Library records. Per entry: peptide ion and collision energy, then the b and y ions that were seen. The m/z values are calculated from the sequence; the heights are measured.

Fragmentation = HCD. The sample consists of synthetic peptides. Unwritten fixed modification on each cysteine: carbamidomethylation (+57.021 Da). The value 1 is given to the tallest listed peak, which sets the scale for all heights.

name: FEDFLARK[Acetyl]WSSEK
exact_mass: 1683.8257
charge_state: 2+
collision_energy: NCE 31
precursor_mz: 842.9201
mz: [147.113,276.155,277.118,363.187,392.145,450.219,517.275,525.274,539.214,573.817,618.314,636.299,647.351,652.298,661.830,704.865,723.335,769.386,769.867,806.404,879.436,962.505,1033.542,1049.542,1146.627,1235.621,1293.695,1322.653,1408.722,1409.685,1538.727]
intensity: [0.620,0.290,0.390,0.580,0.890,0.720,0.060,0.060,0.160,0.130,0.030,0.220,1.000,0.060,0.100,0.690,0.020,0.280,0.150,0.170,0.240,0.270,0.630,0.330,0.330,0.460,0.180,0.320,0.310,0.350,0.460]
assignment: ["y1","y2","b2","y3","b3","y4","y8^2","b8^2","b4","y9^2","b9^2","y5","y10^2","b5","b10^2","y11^2","b6","y12^2","b12^2","y6","b7","y7","y8","b8","y9","b9","y10","b10","y11","b11","b12"]

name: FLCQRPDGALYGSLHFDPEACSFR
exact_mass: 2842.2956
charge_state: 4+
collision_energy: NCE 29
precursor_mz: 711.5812
mz: [175.119,261.160,285.129,353.179,409.219,421.190,433.695,523.248,569.250,579.790,633.272,640.287,689.832,705.350,733.348,761.841,765.692,808.378,843.372,858.420,861.722,866.383,899.416,917.430,935.433,963.944,981.409,989.467,1045.488,1069.984,1128.478,1158.572,1265.537]
intensity: [0.043,0.171,0.029,0.029,0.014,0.043,0.043,0.057,0.043,0.029,0.186,0.114,0.029,0.057,0.043,0.157,0.043,0.186,0.186,0.029,1.000,0.471,0.229,0.029,0.014,0.029,0.143,0.029,0.071,0.014,0.171,0.043,0.057]
assignment: ["y1","b2","y4^2","b5^2","y3","b3","y7^2","b9^2","y4","b10^2","y10^2","y5","b12^2","b5","b13^2","y13^2","y20^3","y21^3","y14^2","b15^2","y22^3","y7","y23^3","b7","y16^2","y17^2","y8","b17^2","b9","y19^2","y9","b10","y10"]

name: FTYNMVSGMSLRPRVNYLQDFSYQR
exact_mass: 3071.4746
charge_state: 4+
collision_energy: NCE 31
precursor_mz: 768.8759
mz: [175.119,249.123,303.178,466.241,526.230,553.273,700.341,744.044,773.055,794.897,806.078,815.368,843.423,849.758,887.772,927.461,942.127,975.809,1056.511,1159.079]
intensity: [0.169,0.305,0.017,0.017,0.051,0.051,0.288,0.085,0.407,0.017,0.542,0.051,0.085,0.424,0.661,0.017,1.000,0.305,0.051,0.034]
assignment: ["y1","b2","y2","y3","b4","y4","y5","y18^3","y19^3","y12^2","y20^3","y6","y13^2","y21^3","y22^3","b16^2","y23^3","y24^3","y8","y19^2"]

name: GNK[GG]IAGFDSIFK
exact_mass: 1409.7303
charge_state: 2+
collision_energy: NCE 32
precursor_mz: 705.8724
mz: [147.113,172.072,294.181,407.265,414.210,459.227,494.297,527.294,598.331,609.324,620.340,677.362,756.393,813.414,884.451,997.535,1004.480,1117.564,1239.673]
intensity: [0.090,0.030,0.260,0.060,0.490,0.010,0.150,0.130,0.050,0.090,0.110,0.020,0.060,0.410,1.000,0.460,0.020,0.020,0.020]
assignment: ["y1","b2","y2","y3","b3","b8^2","y4","b4","b5","y5","y10^2","y11^2","y6","y7","y8","y9","b9","b10","y10"]

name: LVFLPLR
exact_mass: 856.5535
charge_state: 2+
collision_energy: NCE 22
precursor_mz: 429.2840
mz: [213.160,323.208,360.228,385.256,498.340,645.408,744.477]
intensity: [0.280,0.030,0.060,0.180,0.100,1.000,0.050]
assignment: ["b2","y5^2","b3","y3","y4","y5","y6"]

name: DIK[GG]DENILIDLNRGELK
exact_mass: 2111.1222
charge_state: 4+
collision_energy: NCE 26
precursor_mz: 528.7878
mz: [147.113,229.118,260.197,353.205,358.167,390.900,415.188,415.248,428.594,471.256,471.730,472.762,529.304,585.846,628.678,642.388,699.409,715.326,763.930,829.369,942.453,944.516,1057.600]
intensity: [0.040,0.070,0.050,0.020,0.010,0.030,0.020,0.020,0.010,0.030,0.020,0.130,1.000,0.700,0.280,0.080,0.040,0.020,0.010,0.120,0.090,0.090,0.010]
assignment: ["y1","b2","y2","y9^3","b5^2","y10^3","b6^2","y7^2","y11^3","b3","b7^2","y8^2","y9^2","y10^2","y15^3","y11^2","y12^2","b5","y13^2","b6","b7","y8","y9"]